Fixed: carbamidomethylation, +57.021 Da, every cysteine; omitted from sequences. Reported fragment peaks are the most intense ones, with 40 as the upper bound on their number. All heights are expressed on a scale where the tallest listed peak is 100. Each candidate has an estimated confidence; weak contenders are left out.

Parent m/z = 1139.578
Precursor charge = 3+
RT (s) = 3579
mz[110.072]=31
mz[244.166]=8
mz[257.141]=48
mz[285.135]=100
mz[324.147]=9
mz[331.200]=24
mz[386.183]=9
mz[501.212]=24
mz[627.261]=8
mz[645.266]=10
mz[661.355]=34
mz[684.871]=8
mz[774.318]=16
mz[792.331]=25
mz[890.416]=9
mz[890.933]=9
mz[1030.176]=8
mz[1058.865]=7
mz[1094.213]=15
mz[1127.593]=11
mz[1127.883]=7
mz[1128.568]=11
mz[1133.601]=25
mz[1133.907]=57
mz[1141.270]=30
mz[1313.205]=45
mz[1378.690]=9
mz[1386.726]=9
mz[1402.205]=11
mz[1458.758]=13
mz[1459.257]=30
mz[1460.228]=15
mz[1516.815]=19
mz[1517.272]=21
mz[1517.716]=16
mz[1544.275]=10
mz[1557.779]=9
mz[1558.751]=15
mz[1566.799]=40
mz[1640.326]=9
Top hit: HFTDGSFPAGFVLQLFSHTQLRGPDSKDSPK (confidence 0.90)
Formula: C155H230N42O46
Monoisotopic mass: 3415.6949 Da
Backbone bonds with an ion: 9 of 30
Source protein: Spindlin interactor and repressor of chromatin-binding protein (SPINDOC, Q9BUA3)
Observed mass: 3415.712 Da
Order not fixed by the main ion series: G5-S6, P8-D25, S26-D28, P30-K31
Fragment matches: {"imm(H)": 110.07, "y2": 244.17, "a2": 257.14, "b2": 285.14, "y3": 331.20, "b3": 386.18, "b4": 501.21, "b6-H2O": 627.26, "b6": 645.27, "y6": 661.36, "b7-H2O": 774.32, "b7": 792.33, "precursor-NH3+++": 1133.91, "y24++": 1313.21, "b25++": 1378.69, "y25++": 1386.73, "y27++": 1458.76, "y27++ iso1": 1459.26, "y29-H2O++": 1557.78, "y29++": 1566.80, "y30++": 1640.33}

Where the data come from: Derived from Homo sapiens. Protein digestion was performed with trypsin. The experiment used HCD for fragmentation.